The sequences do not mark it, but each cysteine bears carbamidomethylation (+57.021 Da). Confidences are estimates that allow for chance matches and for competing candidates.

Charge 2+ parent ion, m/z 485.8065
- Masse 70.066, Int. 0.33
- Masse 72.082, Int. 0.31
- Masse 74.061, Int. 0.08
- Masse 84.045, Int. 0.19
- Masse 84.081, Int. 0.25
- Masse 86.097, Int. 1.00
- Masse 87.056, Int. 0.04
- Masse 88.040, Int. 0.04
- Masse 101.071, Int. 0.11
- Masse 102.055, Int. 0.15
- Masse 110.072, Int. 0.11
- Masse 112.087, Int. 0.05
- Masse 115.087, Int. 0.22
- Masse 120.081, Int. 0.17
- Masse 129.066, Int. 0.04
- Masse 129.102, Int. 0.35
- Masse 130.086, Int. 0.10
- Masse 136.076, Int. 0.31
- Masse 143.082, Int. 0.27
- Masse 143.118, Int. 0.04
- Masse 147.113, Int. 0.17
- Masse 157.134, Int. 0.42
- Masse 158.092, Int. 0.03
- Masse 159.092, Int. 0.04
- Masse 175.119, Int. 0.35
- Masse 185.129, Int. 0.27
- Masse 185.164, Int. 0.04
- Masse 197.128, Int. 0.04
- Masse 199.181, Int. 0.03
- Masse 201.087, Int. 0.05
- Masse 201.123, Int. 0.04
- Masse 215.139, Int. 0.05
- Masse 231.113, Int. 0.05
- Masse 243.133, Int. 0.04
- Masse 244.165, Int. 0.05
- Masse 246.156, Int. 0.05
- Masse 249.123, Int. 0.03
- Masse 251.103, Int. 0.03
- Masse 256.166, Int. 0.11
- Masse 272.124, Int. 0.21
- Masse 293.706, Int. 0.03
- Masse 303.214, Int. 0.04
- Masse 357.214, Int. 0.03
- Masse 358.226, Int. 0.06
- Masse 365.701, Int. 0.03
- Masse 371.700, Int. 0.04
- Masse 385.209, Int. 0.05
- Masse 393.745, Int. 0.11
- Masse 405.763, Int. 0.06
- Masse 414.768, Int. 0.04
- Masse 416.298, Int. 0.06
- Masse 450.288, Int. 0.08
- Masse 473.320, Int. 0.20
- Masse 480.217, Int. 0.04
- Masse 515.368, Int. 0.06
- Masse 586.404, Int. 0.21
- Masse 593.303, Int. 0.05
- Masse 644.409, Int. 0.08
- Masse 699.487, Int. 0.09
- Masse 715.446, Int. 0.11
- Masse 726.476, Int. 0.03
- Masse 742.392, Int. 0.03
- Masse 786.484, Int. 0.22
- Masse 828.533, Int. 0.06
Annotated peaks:
y1 175.119
y2 303.214
y3 416.298
y4 473.320
y5 586.404
y5^2+ 293.706
y6 699.487
y7 828.533
y7^2+ 414.768
y8^2+ 450.288
b2 143.082
b3 272.124
b4 385.209
y1-17 158.092
y7-18^2+ 405.763
a2 115.087
a4 357.214
Imm-E-18 84.045
Imm-K-17 84.081
Imm-L/I 86.097
Imm-E 102.055
Imm-R-17 112.087
Proposed peptides: {"AAEILGLKR": 0.99}
PTMs: none | Formula: C43H79N13O12 | Theoretical neutral mass: 969.5971 Da | Error: +1.4 ppm | Backbone bonds with an ion: 8 of 8 | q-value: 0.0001

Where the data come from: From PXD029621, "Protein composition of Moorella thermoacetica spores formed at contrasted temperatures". The sample is from Moorella thermoacetica ATCC 39073. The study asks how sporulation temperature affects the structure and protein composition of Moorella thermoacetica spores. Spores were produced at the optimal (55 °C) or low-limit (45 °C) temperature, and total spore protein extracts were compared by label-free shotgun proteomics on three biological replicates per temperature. Recorded for this sample: strain: ATCC 39073; material: spores; treatment: sporulation at 55 °C; medium: meat liver agar; extract: total spore protein extract. Protease: trypsin. Mass spectrometer Exactive Plus, fragmentation HCD.